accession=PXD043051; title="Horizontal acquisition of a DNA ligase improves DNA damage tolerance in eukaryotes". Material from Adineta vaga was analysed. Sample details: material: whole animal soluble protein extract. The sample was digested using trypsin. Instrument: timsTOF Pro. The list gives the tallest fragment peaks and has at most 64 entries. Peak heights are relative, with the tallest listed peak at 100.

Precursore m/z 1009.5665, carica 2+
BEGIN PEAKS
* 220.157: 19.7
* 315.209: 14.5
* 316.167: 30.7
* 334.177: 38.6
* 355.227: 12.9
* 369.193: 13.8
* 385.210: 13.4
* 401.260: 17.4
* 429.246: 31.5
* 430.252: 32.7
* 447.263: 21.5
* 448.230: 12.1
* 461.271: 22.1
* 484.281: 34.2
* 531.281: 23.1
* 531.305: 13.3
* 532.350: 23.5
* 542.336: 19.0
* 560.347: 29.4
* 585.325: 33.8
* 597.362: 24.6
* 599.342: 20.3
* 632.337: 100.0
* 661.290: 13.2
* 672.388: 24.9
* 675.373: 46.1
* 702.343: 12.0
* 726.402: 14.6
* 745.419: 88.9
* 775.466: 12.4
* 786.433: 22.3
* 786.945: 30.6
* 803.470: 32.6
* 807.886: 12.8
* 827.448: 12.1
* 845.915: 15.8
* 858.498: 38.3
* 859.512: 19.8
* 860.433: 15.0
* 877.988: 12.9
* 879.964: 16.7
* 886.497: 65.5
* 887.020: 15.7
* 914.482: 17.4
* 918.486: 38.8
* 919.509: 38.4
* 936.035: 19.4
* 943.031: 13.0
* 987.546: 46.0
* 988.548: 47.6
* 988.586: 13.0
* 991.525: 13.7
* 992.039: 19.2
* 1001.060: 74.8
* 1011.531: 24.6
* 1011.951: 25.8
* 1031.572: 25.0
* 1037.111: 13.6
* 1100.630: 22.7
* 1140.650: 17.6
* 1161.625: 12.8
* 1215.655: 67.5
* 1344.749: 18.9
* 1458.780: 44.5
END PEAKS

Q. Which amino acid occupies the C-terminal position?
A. The residue is arginine (R).

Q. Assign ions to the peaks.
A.
m/z 531.28: y4
m/z 632.34: y5 +T
m/z 745.42: y6 +L
m/z 858.50: y7 +I
m/z 987.55: y8 +E
m/z 1100.63: y9 +I
m/z 1215.66: y10 +D
m/z 672.39: y11++ +K
m/z 1458.78: y12 +D
m/z 786.43: y13++ +L
m/z 886.50: y15++ +SL
m/z 936.04: y16++ +V
m/z 334.18: b3 +FVS
m/z 447.26: b4 +L
m/z 560.35: b5 +L
m/z 675.37: b6 +D
m/z 803.47: b7 +K
m/z 918.49: b8 +D
m/z 1031.57: b9 +I
m/z 877.99: y15-NH3++
m/z 316.17: b3-H2O
m/z 429.25: b4-H2O
m/z 542.34: b5-H2O
m/z 532.35: a5
m/z 1001.06: precursor-NH3++
m/z 988.55: y8 M+1

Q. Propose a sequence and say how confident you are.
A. FVSLLDKDIEILTQEVR
Confidence: almost certain
Competing matches: n/a
Likely also present: EAIAVLEPMLNDAVNYVR [z=2] - b4 385.21, b5 484.28, b6 597.36, b7 726.40